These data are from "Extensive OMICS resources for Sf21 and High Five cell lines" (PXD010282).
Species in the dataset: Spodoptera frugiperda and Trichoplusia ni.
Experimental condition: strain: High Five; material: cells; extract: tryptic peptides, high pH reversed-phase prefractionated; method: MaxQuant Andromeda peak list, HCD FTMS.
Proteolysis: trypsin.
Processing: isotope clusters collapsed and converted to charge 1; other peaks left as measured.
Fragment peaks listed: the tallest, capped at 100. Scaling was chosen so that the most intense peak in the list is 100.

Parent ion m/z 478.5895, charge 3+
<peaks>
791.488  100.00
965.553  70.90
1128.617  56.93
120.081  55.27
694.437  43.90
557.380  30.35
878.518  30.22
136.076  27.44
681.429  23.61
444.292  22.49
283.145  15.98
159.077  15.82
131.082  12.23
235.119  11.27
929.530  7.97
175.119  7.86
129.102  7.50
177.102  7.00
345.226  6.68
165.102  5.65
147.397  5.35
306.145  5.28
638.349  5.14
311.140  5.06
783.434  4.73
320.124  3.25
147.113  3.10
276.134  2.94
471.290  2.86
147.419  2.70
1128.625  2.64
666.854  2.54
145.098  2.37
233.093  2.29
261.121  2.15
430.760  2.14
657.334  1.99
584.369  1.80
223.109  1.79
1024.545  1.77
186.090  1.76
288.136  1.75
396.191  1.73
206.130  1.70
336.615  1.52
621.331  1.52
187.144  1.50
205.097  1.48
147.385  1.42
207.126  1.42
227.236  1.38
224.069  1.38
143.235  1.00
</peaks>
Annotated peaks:
y1 +R	175.12
y3 +AV	345.23
y4 +V	444.29
y5 +L	557.38
y6 +H	694.44
y7 +P	791.49
y8 +S	878.52
y9 +S	965.55
y10 +Y	1128.62
y11²⁺ +F	638.35
y12²⁺ +G	666.85
b2 +TG	159.08
b3 +F	306.15
y8-H2O²⁺	430.76
b3-H2O	288.14
a2	131.08
internal GF-CO	177.10
internal GF	205.10
internal PH-CO	207.13
internal PH	235.12
internal FY-CO	283.15
internal FY	311.14
immonium F	120.08
immonium Y	136.08
Best candidate: TGFYSSPHLVAVR, 99%
Modified residues: none | Elemental formula: C66H100N18O18 | Theoretical neutral mass: 1432.7463 Da | Share of listed intensity explained: 84% | Backbone bonds with an ion: 11 of 12 | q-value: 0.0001 | Precursor neutral mass: 1432.747 Da | Stretches of unproven order: A11-V12